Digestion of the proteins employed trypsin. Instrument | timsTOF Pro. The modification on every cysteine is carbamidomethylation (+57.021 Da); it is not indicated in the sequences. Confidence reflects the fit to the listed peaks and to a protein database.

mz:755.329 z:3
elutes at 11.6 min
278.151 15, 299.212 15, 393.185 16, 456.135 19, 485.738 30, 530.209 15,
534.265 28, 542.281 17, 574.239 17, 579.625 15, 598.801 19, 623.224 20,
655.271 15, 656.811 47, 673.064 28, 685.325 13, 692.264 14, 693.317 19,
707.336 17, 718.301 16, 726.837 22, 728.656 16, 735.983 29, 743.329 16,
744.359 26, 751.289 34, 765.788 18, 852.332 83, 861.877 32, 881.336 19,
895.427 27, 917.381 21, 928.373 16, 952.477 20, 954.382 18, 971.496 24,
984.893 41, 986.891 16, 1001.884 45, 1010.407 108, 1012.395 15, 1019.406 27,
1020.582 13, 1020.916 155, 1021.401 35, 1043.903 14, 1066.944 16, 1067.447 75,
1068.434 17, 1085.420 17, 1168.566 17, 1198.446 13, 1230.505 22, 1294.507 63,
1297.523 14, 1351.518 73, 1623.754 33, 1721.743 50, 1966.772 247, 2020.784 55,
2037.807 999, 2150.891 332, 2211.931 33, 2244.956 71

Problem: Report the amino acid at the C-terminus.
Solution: Lysine, symbol K.

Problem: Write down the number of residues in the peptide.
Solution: 20 residues.

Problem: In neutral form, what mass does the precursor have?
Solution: Neutral mass = 3 × (m/z − 1.00728) = 2262.965 Da.

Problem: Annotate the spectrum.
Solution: 278.151 -> y2, 393.185 -> y3, 623.224 -> y5, 751.289 -> y6, 852.332 -> y7, 1068.434 -> y9, 1294.507 -> y11, 1351.518 -> y12, 861.877 -> y15²⁺, 1966.772 -> y17, 2037.807 -> y18, 1019.406 -> y18²⁺, 2150.891 -> y19, 542.281 -> b5, 485.738 -> b9²⁺, 534.265 -> b10²⁺, 598.801 -> b11²⁺, 917.381 -> y16-H2O²⁺, 2020.784 -> y18-NH3, 1010.407 -> y18-H2O²⁺, 1066.944 -> y19-H2O²⁺, 1067.447 -> y19-NH3²⁺, 952.477 -> b9-H2O, 1623.754 -> b15-H2O

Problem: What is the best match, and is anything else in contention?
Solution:
#1 ILADEKENGPEDTTQDDDMK	99%

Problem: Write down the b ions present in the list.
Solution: b5, b9, b10 and b11.